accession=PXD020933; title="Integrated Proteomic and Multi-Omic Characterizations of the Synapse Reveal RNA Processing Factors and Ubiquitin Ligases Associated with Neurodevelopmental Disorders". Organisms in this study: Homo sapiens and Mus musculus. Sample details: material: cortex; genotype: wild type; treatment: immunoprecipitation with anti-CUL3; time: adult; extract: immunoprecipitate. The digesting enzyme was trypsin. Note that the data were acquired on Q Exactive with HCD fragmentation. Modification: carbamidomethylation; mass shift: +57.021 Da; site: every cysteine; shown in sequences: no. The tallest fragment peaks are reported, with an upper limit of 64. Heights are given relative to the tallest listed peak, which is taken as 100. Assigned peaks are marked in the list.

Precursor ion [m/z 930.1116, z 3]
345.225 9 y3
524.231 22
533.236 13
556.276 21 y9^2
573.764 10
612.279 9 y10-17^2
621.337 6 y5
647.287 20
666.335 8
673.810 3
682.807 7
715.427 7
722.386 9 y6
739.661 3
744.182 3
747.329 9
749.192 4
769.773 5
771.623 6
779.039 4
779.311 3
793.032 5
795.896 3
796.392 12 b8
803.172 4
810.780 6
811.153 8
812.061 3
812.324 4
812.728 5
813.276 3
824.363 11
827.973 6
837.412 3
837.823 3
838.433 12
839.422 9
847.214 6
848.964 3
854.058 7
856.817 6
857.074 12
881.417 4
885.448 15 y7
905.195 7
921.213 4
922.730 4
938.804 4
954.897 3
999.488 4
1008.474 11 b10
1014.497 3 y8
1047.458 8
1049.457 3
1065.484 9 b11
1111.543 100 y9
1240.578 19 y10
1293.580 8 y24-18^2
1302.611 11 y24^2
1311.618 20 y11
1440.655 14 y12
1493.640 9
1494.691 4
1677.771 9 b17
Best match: ALPN[Deamidated]GRDAPDGPSVEAEPEYTFEGLR [85%]
Calculated monoisotopic mass: 2787.2988 Da; Precursor error: +5.1 ppm; Bonds covered: 13 of 25; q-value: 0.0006; Protein's organism: Mus musculus; Order not fixed by the main ion series: A1-L2, P3-A8, P9-D10, P12-V14, F22-E23, G24-R26